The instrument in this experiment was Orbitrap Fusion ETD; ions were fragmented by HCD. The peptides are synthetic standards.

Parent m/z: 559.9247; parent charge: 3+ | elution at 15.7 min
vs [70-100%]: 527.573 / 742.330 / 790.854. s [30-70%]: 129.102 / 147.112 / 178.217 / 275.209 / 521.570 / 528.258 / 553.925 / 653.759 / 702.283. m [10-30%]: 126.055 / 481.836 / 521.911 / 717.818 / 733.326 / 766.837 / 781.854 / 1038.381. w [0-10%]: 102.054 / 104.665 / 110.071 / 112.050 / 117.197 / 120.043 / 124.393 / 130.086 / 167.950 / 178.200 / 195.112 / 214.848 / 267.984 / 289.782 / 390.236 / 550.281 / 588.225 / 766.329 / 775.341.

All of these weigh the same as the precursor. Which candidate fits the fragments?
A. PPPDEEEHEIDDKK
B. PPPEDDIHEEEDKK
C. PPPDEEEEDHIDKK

C, peptide PPPDEEEEDHIDKK.

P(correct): 99%
Annotated peaks: 790.854 (y13++) | 742.330 (y12++) | 527.573 (y13+++) | 702.283 (b12++) | 275.209 (y2) | 129.102 (y1-H2O) | 553.925 (precursor-H2O+++) | 147.112 (y1) | 781.854 (y13-H2O++) | 733.326 (y12-H2O++) | 766.837 (b13++ M+1) | 1038.381 (b9) | 390.236 (y3) | 766.329 (b13++) | 588.225 (b10++) | 130.086 (y1-NH3) | 195.112 (b2) | 102.054 (imm E) | 110.071 (imm H)